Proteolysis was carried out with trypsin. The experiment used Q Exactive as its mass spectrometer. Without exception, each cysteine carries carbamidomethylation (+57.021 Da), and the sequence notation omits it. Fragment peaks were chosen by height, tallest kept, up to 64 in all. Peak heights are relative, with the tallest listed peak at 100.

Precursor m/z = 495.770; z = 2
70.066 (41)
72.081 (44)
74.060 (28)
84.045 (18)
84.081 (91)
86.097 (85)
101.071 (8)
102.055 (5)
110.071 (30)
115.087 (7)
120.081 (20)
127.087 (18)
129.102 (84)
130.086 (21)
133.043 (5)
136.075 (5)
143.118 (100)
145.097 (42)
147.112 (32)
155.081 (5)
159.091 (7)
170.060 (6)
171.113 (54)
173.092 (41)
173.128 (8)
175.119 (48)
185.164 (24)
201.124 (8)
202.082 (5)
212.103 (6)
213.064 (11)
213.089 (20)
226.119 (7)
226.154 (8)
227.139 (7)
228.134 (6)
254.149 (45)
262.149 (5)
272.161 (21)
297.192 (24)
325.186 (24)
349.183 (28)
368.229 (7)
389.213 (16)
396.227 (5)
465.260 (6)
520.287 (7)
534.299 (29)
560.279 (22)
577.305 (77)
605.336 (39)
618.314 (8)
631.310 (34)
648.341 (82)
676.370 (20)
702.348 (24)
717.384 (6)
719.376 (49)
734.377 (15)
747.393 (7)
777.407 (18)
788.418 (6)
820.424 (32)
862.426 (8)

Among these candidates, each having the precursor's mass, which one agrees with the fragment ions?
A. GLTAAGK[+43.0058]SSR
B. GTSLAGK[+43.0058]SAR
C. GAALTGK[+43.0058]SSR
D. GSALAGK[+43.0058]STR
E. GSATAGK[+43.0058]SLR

It is A, GLTAAGK[+43.0058]SSR.

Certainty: probable
Matched peaks: 74.06: T immonium | 86.10: L/I immonium | 143.12: a2 | 145.10: TA-CO internal | 155.08: TA-H2O internal | 171.11: b2 | 173.09: TA internal | 175.12: y1 | 254.15: b3-H2O | 262.15: y2 | 272.16: b3 | 325.19: b4-H2O | 349.18: y3 | 396.23: b5-H2O | 520.29: y4 | 560.28: y5-NH3 | 577.31: y5 | 631.31: y6-NH3 | 648.34: y6 | 702.35: y7-NH3 | 719.38: y7 | 820.42: y8